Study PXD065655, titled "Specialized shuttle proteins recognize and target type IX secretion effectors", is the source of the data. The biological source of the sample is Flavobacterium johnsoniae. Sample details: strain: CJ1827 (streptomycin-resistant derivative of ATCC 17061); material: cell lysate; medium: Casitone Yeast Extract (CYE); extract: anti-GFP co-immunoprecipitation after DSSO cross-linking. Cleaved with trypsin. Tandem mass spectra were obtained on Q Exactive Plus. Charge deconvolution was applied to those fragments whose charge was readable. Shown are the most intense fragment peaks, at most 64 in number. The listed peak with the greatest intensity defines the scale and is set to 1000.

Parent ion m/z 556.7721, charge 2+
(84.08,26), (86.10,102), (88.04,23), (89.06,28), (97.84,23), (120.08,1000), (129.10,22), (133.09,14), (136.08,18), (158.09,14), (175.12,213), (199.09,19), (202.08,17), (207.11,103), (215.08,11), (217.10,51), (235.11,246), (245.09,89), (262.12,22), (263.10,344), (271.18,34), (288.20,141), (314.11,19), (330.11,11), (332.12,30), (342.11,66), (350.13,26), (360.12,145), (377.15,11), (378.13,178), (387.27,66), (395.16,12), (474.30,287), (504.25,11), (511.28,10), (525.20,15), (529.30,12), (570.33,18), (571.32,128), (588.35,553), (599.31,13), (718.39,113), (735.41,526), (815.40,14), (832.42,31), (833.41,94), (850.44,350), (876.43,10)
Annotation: {"86.10": "imm(L/I)", "88.04": "a1+", "120.08": "imm(F)", "158.09": "y1-NH3+", "175.12": "y1+", "202.08": "int NS", "235.11": "a2+", "245.09": "b2-H2O+", "262.12": "int FN", "263.10": "b2+", "271.18": "y2-NH3+", "288.20": "y2+", "350.13": "a3+", "360.12": "b3-H2O+", "378.13": "b3+", "387.27": "y3+", "474.30": "y4+", "525.20": "b4+", "570.33": "y5-H2O+", "571.32": "y5-NH3+", "588.35": "y5+", "718.39": "y6-NH3+", "735.41": "y6+", "833.41": "y7-NH3+", "850.44": "y7+"}
Putative peptide: (fo)-SFDFNSVLR
Estimated confidence: 65%
Other candidates: S(fo)FDFNSVLR (20%)
The peaks do not settle the modification site.
Measured neutral mass: 1111.530 Da